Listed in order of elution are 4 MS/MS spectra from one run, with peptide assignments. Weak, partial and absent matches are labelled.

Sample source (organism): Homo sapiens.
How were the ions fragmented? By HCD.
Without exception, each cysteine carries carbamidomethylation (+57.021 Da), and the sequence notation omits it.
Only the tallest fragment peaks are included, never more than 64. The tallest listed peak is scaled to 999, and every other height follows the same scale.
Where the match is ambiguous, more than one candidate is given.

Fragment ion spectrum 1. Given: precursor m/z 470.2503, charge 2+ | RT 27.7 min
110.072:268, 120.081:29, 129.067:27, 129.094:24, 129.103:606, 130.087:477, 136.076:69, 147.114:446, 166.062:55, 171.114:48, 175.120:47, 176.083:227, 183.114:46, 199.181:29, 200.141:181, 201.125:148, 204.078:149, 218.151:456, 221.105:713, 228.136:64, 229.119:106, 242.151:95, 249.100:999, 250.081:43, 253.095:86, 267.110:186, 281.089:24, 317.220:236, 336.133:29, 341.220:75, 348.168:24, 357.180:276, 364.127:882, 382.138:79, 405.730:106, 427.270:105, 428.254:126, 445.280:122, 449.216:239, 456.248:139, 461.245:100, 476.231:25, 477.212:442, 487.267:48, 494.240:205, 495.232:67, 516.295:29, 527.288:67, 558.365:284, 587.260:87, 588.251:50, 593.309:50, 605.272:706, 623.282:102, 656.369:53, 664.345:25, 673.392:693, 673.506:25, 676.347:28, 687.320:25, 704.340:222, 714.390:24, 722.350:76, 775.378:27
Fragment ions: y1 147.114, y2 218.151, y3 317.220, y4 445.280, y5 558.365, y6 673.392, y7++ 405.730, b2 267.110, b3 382.138, b5 623.282, b6 722.350, y1-H2O 129.103, y1-NH3 130.087, y2-H2O 200.141, y2-NH3 201.125, y4-H2O 427.270, y4-NH3 428.254, y6-NH3 656.369, b2-H2O 249.100, b2-NH3 250.081, b3-H2O 364.127, b4-H2O 477.212, b5-H2O 605.272, b6-H2O 704.340, b7-H2O 775.378, prec-H2O++ 461.245, internal VA 171.114, internal QV 228.136, internal DL 229.119, internal LQ 242.151, internal HD 253.095, internal LQV 341.220, internal DLQ 357.180, internal DLQV 456.248, internal HDLQ 494.240, immonium H 110.072
Candidates, best first:
#1 Q[Deamidated]HDLQVAK [99%]
Formula: C40H66N12O14 | Cleavages seen: 7 of 7

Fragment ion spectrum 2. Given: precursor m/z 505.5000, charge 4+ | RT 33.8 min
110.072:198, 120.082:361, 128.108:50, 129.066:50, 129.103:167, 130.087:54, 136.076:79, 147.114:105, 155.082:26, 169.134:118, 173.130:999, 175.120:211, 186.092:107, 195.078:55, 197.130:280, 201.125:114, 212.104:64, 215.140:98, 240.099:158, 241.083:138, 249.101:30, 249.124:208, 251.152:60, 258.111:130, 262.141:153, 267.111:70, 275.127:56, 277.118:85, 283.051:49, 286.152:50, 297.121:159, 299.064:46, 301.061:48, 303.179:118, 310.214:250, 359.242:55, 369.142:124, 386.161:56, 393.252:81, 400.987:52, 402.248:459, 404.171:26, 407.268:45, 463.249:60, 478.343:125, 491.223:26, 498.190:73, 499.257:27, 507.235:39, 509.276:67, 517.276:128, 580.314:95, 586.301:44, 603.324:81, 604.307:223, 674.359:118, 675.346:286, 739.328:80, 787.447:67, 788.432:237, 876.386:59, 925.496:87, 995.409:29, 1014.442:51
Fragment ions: y1 175.120, y2 303.179, y3 402.248, y4 517.276, y5 604.307, y6 675.346, y7 788.432, y8 925.496, y8++ 463.249, b2 201.125, y2-NH3 286.152, y5-H2O 586.301, a2 173.130, internal QE-H2O 240.099, internal EH-H2O 249.101, internal HL 251.152, internal QE 258.111, internal EH 267.111, internal HH 275.127, internal EHH-H2O 386.161, internal EHH 404.171, internal LQEQ 499.257, immonium H 110.072
Candidates, best first:
#1 SLQEQEIEHHLASN[Deamidated]VQR [90%]
Formula: C84H135N27O31 | Cleavages seen: 9 of 16

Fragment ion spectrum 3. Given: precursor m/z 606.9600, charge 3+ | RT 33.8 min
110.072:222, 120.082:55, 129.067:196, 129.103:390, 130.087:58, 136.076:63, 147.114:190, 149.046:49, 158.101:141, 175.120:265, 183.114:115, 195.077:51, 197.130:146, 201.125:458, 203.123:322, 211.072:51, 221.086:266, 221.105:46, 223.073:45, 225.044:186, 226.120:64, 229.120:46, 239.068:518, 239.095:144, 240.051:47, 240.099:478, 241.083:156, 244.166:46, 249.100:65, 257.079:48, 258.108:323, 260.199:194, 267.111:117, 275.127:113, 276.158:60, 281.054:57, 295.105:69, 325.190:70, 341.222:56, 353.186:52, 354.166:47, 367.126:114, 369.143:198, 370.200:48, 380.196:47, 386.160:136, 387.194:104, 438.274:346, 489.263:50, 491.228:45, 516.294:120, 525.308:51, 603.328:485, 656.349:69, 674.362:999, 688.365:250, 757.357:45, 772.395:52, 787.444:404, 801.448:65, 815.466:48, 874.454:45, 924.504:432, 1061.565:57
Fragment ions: y1 175.120, y4 516.294, y5 603.328, y6 674.362, y7 787.444, y8 924.504, y9 1061.565, b2 258.108, y6-H2O 656.349, y13-H2O++ 772.395, b2-H2O 240.099, b2-NH3 241.083, b3-H2O 369.143, internal EH-H2O 249.100, internal EH 267.111, internal HH 275.127, internal IEH 380.196, immonium H 110.072
Candidates, best first:
#1 QEQ[Deamidated]EIEHHLASNVQR [45%]
#2 QEQEIEHHLASNVQR as its M+1 isotope [40%]

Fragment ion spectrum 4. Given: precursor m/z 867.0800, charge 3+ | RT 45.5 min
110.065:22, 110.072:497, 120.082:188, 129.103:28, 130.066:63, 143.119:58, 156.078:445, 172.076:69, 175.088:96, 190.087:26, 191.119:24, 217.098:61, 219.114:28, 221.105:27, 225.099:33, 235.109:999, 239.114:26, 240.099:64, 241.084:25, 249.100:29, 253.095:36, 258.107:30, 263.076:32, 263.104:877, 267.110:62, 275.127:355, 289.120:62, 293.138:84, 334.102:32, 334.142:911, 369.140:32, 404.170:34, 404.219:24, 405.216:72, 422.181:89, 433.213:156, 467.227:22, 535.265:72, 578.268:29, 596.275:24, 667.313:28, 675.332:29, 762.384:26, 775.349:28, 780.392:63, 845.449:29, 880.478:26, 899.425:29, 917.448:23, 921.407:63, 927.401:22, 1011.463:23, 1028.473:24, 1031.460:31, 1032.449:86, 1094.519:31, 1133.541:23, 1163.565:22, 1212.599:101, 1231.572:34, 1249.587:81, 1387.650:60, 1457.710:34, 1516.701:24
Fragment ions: y1 156.078, y2 293.138, y3 422.181, y4 535.265, y7 921.407, y10 1249.587, b2 263.104, b3 334.142, b4 433.213, b6 675.332, b9 1028.473, b11 1212.599, y2-H2O 275.127, y3-H2O 404.170, y6-NH3 775.349, y8-H2O 1031.460, y8-NH3 1032.449, y10-H2O 1231.572, a2 235.109, a4 405.216, internal FA-CO 191.119, internal FA 219.114, internal HT-H2O 221.105, internal HS 225.099, internal HT 239.114, internal EH-H2O 249.100, internal DH 253.095, internal EH 267.110, internal DHTL 467.227, immonium H 110.072, immonium F 120.082
Candidates, best first:
#1 DFAVLEDHTLAHSLQEQEIEHH as its M+1 isotope [90%]
Formula: C113H168N32O39 | Cleavages seen: 12 of 21